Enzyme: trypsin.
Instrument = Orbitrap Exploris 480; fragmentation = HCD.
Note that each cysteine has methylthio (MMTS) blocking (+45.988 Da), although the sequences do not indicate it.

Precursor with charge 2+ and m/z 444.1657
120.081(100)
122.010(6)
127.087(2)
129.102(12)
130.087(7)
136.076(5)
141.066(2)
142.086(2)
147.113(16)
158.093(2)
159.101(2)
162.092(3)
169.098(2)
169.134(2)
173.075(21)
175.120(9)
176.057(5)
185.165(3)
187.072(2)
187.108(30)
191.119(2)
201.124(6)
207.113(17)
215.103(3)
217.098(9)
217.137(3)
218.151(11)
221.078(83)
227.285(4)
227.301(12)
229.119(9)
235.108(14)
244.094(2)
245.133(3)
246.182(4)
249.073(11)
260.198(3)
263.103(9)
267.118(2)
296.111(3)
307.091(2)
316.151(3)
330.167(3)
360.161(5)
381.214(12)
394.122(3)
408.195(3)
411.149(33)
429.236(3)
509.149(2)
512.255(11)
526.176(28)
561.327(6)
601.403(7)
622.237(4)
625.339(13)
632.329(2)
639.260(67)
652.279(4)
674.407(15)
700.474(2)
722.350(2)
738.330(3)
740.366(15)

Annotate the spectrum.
[(175.120, "y1 +R"), (411.149, "y3 +SC"), (526.176, "y4 +D"), (639.260, "y5 +L"), (738.330, "y6 +V"), (249.073, "b2 +CV"), (158.093, "y1-NH3"), (307.091, "y2-NH3"), (394.122, "y3-NH3"), (509.149, "y4-NH3"), (622.237, "y5-NH3"), (122.010, "a1"), (221.078, "a2"), (316.151, "int LDS")]

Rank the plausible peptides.
CVLDSCR (0.98)

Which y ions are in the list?
y1, y3, y4, y5 and y6.

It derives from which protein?
Cysteine desulfurase, mitochondrial (NIFS1, O49543), residues 154 to 160; it is shared, with other genes numbering 2.

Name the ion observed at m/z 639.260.
You are looking at y5 at m/z 639.260, which corresponds to the last 5 residues (LDSCR), charge 1+.